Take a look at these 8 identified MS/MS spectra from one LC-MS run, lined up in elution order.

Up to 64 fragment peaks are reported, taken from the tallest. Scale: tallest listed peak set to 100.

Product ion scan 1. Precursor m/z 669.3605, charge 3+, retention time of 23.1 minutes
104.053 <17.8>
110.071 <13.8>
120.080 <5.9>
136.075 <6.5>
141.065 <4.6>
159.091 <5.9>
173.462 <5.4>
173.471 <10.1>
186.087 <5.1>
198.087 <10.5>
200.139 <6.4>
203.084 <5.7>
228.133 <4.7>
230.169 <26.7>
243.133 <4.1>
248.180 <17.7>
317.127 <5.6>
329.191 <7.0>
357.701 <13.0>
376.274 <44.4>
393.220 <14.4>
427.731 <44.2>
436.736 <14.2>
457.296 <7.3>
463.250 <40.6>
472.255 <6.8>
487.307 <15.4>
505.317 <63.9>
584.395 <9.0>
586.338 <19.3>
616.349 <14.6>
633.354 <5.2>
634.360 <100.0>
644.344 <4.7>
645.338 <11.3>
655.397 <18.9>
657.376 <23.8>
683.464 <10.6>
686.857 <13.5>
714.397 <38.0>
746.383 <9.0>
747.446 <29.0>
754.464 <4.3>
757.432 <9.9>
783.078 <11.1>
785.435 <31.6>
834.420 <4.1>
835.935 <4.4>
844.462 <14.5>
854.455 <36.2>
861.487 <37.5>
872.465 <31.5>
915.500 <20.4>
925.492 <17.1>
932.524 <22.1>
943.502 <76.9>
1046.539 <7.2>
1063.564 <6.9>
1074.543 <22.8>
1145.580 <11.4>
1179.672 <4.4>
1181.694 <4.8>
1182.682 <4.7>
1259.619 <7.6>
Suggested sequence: (tmt)-VQEAGASAMANLEEK(tmt) (99%)
Elemental formula: C79[13C]8H146N20[15N]2O29S
Theoretical neutral mass: 2005.0556 Da
Bonds covered: 13 of 14
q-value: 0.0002
Species: Chaetomium thermophilum
Precursor neutral mass: 2005.060 Da
Stretches of unproven order: V1-Q2
Peak assignments: 104.05: imm(M), 186.09: internal AN, 200.14: internal NL-CO, 203.08: internal AM, 228.13: internal NL, 230.17: cleaved tag, 243.13: internal LE, 317.13: internal MAN, 376.27: y_1, 457.30: b_2, 487.31: y_2-H2O, 505.32: y_2, 586.34: b_3, 616.35: y_3-H2O, 634.36: y_3, 657.38: b_4, 714.40: b_5, 747.45: y_4, 785.44: b_6, 844.46: y_5-NH3, 854.46: b_7-H2O, 861.49: y_5, 872.47: b_7, 915.50: y_6-NH3, 925.49: b_8-H2O, 932.52: y_6, 943.50: b_8, 1046.54: y_7-NH3, 1063.56: y_7, 1074.54: b_9, 1145.58: b_10, 1259.62: b_11

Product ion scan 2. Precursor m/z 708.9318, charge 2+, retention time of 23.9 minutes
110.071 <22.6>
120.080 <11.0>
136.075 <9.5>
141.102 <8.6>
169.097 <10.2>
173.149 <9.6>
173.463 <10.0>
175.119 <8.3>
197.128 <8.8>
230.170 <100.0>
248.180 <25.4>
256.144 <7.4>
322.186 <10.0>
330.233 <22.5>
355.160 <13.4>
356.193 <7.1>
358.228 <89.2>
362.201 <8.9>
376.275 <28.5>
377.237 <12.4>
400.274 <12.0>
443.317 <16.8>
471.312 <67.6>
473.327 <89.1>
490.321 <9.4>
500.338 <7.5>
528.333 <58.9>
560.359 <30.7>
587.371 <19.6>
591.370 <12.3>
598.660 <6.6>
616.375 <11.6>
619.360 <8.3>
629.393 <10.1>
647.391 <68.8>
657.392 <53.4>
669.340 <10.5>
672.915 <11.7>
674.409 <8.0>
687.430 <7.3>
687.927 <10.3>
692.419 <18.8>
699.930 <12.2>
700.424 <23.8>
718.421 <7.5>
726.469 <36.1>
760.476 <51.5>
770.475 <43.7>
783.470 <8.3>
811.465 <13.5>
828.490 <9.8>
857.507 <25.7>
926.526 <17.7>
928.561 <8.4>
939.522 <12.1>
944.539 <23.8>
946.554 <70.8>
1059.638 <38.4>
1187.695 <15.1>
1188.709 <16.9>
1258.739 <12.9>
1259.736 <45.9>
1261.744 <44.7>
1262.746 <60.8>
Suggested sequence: (tmt)-QIWLSSPK(tmt) (99%)
Elemental formula: C61[13C]8H111N13[15N]2O16
Theoretical neutral mass: 1415.8542 Da
Bonds covered: 7 of 7
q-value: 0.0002
Species: Chaetomium thermophilum
Precursor neutral mass: 1415.849 Da
Stretches of unproven order: none
Peak assignments: 230.17: cleaved tag, 330.23: a_1, 358.23: b_1, 376.28: y_1, 443.32: a_2, 471.31: b_2, 473.33: y_2, 560.36: y_3, 629.39: a_3, 647.39: y_4, 657.39: b_3, 699.93: precursor-H2O++, 700.42: precursor-NH3++, 760.48: y_5, 770.48: b_4, 857.51: b_5, 926.53: b_6-H2O, 944.54: b_6, 946.55: y_6, 1059.64: y_7

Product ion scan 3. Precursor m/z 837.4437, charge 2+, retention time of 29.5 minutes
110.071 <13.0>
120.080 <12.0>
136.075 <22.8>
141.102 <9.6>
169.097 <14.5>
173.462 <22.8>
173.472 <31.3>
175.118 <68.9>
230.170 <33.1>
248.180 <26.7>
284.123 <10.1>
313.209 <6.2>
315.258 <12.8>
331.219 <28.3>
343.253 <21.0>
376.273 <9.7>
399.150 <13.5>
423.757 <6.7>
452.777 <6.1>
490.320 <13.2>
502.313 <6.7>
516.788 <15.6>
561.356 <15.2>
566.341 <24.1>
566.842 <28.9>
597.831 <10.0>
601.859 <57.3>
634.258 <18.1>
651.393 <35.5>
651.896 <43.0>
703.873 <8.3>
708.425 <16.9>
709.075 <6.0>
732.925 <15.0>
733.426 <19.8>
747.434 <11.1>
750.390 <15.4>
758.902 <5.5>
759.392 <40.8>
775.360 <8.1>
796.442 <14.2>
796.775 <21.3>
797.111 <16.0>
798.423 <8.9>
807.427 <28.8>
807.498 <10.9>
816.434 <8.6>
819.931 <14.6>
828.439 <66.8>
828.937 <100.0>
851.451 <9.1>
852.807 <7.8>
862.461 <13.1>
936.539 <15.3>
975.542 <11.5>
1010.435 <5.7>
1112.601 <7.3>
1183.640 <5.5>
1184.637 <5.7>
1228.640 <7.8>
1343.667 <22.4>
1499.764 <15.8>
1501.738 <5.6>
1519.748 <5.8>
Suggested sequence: (tmt)-LFAFVEYEDRR (99%)
Elemental formula: C75[13C]4H117N18[15N]O21
Theoretical neutral mass: 1672.8776 Da
Bonds covered: 9 of 10
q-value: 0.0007
Species: Chaetomium thermophilum
Precursor neutral mass: 1672.873 Da
Stretches of unproven order: Y7-E8
Peak assignments: 120.08: imm(F), 136.08: imm(Y), 175.12: y_1, 230.17: cleaved tag, 313.21: y_2-H2O, 315.26: a_1, 331.22: y_2, 343.25: b_1, 490.32: b_2, 561.36: b_3, 708.43: b_4, 750.39: b_10++, 807.50: b_5, 828.44: precursor-H2O++, 828.94: precursor-NH3++, 936.54: b_6, 1228.64: b_8, 1343.67: b_9, 1499.76: b_10

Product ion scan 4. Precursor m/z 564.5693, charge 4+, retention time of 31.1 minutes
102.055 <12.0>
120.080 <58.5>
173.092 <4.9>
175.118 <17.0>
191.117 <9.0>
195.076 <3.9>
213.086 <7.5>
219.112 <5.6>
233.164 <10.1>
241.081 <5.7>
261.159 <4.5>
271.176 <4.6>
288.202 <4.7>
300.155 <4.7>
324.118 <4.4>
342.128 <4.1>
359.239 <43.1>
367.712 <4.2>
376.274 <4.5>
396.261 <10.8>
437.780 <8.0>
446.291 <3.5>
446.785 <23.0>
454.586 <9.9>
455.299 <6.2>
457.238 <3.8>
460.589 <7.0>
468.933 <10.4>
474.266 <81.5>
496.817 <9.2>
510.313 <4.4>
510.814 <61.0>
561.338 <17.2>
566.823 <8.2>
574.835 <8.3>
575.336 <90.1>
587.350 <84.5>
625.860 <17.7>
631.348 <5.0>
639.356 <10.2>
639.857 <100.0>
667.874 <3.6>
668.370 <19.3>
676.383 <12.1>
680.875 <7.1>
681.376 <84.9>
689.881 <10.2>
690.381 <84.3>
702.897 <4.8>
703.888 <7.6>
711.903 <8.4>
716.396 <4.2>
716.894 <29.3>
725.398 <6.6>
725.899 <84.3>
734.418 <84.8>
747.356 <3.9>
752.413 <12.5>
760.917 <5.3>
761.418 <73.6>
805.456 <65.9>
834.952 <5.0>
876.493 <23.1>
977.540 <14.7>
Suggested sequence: (tmt)-K(tmt)GFTQEETAAFLDALR (90%)
Elemental formula: C96[13C]8H165N23[15N]2O30
Theoretical neutral mass: 2254.2363 Da
Bonds covered: 13 of 15
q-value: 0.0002
Species: Chaetomium thermophilum
Precursor neutral mass: 2254.248 Da
Stretches of unproven order: K1-F3
Peak assignments: 102.06: imm(E), 120.08: imm(F), 173.09: internal TA, 175.12: y_1, 191.12: internal AF-CO, 219.11: internal AF, 233.16: internal FL-CO, 261.16: internal FL, 271.18: y_2-NH3, 288.20: y_2, 300.16: internal LDA, 359.24: y_3, 367.71: y_6++, 396.26: b_3++, 437.78: b_4-H2O++, 446.79: b_4++, 457.24: y_4-NH3, 474.27: y_4, 510.81: b_5++, 566.82: b_6-NH3++, 575.34: b_6++, 587.35: y_5, 631.35: b_7-NH3++, 639.86: b_7++, 681.38: b_8-H2O++, 690.38: b_8++, 716.89: b_9-H2O++, 725.90: b_9++, 734.42: y_6, 752.41: b_10-H2O++, 761.42: b_10++, 805.46: y_7, 834.95: b_11++, 876.49: y_8, 977.54: y_9

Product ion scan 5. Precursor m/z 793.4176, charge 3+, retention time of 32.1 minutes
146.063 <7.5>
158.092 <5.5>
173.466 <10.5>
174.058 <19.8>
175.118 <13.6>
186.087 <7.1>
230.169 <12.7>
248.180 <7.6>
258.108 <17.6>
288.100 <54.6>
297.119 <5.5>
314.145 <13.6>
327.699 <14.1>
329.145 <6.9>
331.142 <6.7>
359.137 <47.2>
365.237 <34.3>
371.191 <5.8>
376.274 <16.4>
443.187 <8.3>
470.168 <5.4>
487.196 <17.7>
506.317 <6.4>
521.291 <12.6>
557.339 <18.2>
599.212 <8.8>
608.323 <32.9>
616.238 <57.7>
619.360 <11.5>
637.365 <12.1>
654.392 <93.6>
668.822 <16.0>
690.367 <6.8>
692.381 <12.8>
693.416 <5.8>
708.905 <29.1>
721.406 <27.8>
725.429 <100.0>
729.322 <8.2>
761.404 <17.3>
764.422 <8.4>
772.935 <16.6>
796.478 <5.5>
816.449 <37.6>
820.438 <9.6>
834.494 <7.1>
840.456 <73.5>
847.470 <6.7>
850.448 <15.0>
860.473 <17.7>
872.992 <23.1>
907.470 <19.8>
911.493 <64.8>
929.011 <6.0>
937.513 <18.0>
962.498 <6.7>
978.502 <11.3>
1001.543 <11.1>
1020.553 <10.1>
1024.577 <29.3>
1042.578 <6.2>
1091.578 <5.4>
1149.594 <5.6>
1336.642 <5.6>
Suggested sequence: (tmt)-M(ox)VVDAVLSLDQDDLNEK(tmt) (90%)
Elemental formula: C96[13C]8H174N22[15N]2O36S
Theoretical neutral mass: 2377.2452 Da
Bonds covered: 7 of 16
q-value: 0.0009
Species: Chaetomium thermophilum
Precursor neutral mass: 2377.231 Da
Stretches of unproven order: M1-D4, L7-Q11, D13-L14, N15-E16
Peak assignments: 230.17: cleaved tag, 376.27: y_1, 619.36: y_3, 690.37: b_4, 761.40: b_5, 796.48: b_6-CH4SO, 847.47: y_5, 860.47: b_6, 962.50: y_6, 1042.58: b_8-H2O

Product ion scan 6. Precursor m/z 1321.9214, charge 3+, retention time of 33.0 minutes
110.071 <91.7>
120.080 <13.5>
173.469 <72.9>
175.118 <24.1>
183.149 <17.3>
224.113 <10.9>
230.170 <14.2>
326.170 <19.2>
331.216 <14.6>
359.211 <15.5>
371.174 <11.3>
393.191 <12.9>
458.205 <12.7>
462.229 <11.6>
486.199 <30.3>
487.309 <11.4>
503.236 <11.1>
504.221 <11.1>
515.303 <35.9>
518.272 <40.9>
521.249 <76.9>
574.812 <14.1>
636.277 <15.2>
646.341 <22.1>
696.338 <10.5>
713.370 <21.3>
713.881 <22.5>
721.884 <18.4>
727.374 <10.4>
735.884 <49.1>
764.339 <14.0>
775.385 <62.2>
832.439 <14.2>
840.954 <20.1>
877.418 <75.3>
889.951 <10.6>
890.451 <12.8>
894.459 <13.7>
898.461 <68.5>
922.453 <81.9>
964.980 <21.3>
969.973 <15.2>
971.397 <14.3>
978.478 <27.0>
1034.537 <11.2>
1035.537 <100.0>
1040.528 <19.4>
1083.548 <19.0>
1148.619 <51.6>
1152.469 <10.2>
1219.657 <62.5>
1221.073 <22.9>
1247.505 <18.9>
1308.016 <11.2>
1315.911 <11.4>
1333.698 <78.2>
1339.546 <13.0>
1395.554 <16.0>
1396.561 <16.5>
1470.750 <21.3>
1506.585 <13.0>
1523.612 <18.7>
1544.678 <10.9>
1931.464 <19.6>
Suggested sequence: (tmt)-EGVMEFLLANHPLDC(cam)PIC(cam)DQGGEC(cam)DLQDQSMR (99%)
Elemental formula: C161[13C]4H260N45[15N]O57S5
Theoretical neutral mass: 3962.7569 Da
Bonds covered: 23 of 31
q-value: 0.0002
Species: Chaetomium thermophilum
Precursor neutral mass: 3962.742 Da
Stretches of unproven order: G2-V3, P12-L13, P16-I17, C18-D19, G21-E23, C24-D25, S30-M31
Peak assignments: 110.07: imm(H), 120.08: imm(F), 175.12: y_1, 230.17: cleaved tag, 326.17: internal PLD, 331.22: a_1, 359.21: b_1, 371.17: internal C(cam)PI, 393.19: y_3, 486.20: internal PLDC(cam), 487.31: a_3, 503.24: y_4-H2O, 504.22: y_4-NH3, 515.30: b_3, 521.25: y_4, 636.28: y_5, 646.34: b_4, 696.34: internal PLDC(cam)PI, 727.37: b_11-NH3++, 735.88: b_11++, 764.34: y_6, 775.39: b_5, 832.44: b_13-NH3++, 840.95: b_13++, 877.42: y_7, 889.95: b_14-NH3++, 890.45: b_14-NH3++ M+1, 894.46: a_6, 898.46: b_14++, 922.45: b_6, 969.97: b_15-NH3++, 978.48: b_15++, 1035.54: b_7, 1083.55: b_17++, 1148.62: b_8, 1152.47: y_9, 1219.66: b_9, 1221.07: b_19++, 1247.51: y_21++, 1315.91: precursor-H2O+++, 1333.70: b_10, 1395.55: y_12, 1396.56: y_12 M+1, 1470.75: b_11, 1506.59: y_13-NH3, 1523.61: y_13

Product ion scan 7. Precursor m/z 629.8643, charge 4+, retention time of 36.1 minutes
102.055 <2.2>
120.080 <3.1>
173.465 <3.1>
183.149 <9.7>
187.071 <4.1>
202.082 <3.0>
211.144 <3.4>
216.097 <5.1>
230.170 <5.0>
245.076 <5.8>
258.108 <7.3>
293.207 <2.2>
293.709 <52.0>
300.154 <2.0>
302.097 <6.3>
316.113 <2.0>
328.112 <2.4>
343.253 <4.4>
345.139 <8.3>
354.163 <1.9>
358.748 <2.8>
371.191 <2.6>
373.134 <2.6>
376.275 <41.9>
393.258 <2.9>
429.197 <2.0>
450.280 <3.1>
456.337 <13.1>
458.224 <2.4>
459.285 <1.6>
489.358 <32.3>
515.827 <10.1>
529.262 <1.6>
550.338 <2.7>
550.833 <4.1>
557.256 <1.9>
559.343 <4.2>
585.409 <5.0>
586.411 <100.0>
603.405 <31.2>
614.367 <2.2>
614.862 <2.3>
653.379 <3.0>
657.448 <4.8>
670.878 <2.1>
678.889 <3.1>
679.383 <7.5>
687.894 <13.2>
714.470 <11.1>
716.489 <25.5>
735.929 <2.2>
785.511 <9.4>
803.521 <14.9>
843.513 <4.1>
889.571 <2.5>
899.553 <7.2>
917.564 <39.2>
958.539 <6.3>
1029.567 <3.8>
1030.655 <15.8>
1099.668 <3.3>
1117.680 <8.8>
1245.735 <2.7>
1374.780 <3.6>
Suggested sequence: (tmt)-LIFLSNLSQELADEGAPLK(tmt) (99%)
Elemental formula: C109[13C]8H192N24[15N]2O34
Theoretical neutral mass: 2515.4303 Da
Bonds covered: 18 of 18
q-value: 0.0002
Species: Chaetomium thermophilum
Precursor neutral mass: 2515.428 Da
Stretches of unproven order: none
Peak assignments: 102.06: imm(E), 120.08: imm(F), 183.15: internal PL-CO, 187.07: internal AD, 202.08: internal SN, 211.14: internal PL, 216.10: internal SQ, 230.17: cleaved tag, 245.08: internal DE, 258.11: internal QE, 293.71: y_3++, 300.15: internal LAD, 302.10: internal DEG, 316.11: internal ADE, 343.25: b_1, 345.14: internal SQE, 371.19: internal QEL, 373.13: internal ADEG, 376.28: y_1, 429.20: internal ELAD, 456.34: b_2, 458.22: internal LSQE, 489.36: y_2, 586.41: y_3, 603.41: b_3, 657.45: y_4, 714.47: y_5, 716.49: b_4, 785.51: b_5-H2O, 803.52: b_5, 843.51: y_6, 889.57: a_6, 899.55: b_6-H2O, 917.56: b_6, 958.54: y_7, 1029.57: y_8, 1030.66: b_7, 1099.67: b_8-H2O, 1117.68: b_8, 1245.74: b_9, 1374.78: b_10

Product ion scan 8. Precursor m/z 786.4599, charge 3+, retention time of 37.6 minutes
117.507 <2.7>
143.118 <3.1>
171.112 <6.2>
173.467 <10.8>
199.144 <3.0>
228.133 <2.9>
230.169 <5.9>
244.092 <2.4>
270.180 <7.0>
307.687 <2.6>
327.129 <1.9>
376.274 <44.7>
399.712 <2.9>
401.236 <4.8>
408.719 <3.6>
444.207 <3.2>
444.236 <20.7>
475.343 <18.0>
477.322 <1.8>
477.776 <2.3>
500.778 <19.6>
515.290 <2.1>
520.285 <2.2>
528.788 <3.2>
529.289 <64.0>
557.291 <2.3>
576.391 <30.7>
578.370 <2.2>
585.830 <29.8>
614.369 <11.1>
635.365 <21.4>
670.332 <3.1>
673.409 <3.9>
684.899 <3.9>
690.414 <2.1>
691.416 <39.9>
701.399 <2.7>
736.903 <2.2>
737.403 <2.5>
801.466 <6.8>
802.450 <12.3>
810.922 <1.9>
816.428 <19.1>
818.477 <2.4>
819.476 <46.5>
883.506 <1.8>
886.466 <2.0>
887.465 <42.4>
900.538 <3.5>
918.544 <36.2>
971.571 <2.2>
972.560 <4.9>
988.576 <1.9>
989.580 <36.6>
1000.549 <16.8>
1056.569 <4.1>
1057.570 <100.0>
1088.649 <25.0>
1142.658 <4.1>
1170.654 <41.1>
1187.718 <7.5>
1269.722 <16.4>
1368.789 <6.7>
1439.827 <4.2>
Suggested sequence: (tmt)-DGVLSDALGLVVAVQDTVK(tmt) (99%)
Elemental formula: C99[13C]8H183N23[15N]2O33
Theoretical neutral mass: 2356.3619 Da
Bonds covered: 15 of 18
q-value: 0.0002
Species: Chaetomium thermophilum
Precursor neutral mass: 2356.358 Da
Stretches of unproven order: D1-L4
Peak assignments: 143.12: internal LG-CO, 171.11: internal LG, 199.14: internal VV, 228.13: internal VQ, 230.17: cleaved tag, 244.09: internal QD, 270.18: internal GVL, 376.27: y_1, 401.24: y_5-H2O++, 444.21: internal VQDT, 475.34: y_2, 576.39: y_3, 614.37: b_4, 673.41: y_4-H2O, 691.42: y_4, 701.40: b_5, 801.47: y_5-H2O, 802.45: y_5-NH3, 816.43: b_6, 819.48: y_5, 887.47: b_7, 900.54: y_6-H2O, 918.54: y_6, 971.57: y_7-H2O, 972.56: y_7-NH3, 989.58: y_7, 1000.55: b_8, 1057.57: b_9, 1088.65: y_8, 1142.66: a_10, 1170.65: b_10, 1187.72: y_9, 1269.72: b_11, 1368.79: b_12, 1439.83: b_13

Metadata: This sample is of Thermochaetoides thermophila origin. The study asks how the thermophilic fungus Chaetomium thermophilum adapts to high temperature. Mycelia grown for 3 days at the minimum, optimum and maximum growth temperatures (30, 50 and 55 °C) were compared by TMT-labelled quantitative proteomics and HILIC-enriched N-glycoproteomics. Recorded for this sample: strain: CGMCC 3.17990; material: mycelium; medium: CCM medium; time: 3 days growth; temperature: 30, 50 and 55 °C mixed in one TMT set; fraction: 10. The digest was prepared with trypsin. Acquisition: HCD on Q Exactive Plus.